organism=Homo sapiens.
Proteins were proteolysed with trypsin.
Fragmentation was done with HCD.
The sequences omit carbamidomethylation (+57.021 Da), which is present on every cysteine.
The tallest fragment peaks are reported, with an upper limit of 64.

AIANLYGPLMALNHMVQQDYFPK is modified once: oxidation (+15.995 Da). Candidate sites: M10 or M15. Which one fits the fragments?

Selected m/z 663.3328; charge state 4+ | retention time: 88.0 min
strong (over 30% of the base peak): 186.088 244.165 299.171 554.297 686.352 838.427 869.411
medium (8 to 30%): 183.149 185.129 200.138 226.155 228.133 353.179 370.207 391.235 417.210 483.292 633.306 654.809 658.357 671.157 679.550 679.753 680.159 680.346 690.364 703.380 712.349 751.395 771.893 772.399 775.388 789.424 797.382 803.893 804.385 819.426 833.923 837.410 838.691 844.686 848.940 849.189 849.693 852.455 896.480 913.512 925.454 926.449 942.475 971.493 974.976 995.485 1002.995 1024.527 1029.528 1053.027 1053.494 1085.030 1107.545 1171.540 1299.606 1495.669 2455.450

Localization to M15 is in line with y10(2+) at 654.809, y13(2+) at 803.893 and y9 at 1171.540; localization to M10 is not. The site of modification is M15; the peptide is AIANLYGPLMALNHM(ox)VQQDYFPK.

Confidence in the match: 0.99
Matched peaks: 185.129 b2 | 186.088 AN internal | 200.138 NL-CO internal | 226.155 y2-H2O | 228.133 NL internal | 244.165 y2 | 299.171 IAN internal | 353.179 b4-NH3 | 370.207 b4 | 391.235 y3 | 483.292 b5 | 554.297 y4 | 654.809 y10(2+) | 686.352 b7-NH3 | 703.380 b7 | 771.893 y13-CH4SO(2+) | 772.399 y13-CH4SO(2+) M+1 | 797.382 y6 | 803.893 y13(2+) | 837.410 y14-CH4SO(2+) | 869.411 y14(2+) | 896.480 b9-NH3 | 913.512 b9 | 925.454 y7 | 1002.995 y17(2+) | 1024.527 y8 | 1107.545 y9-CH4SO | 1171.540 y9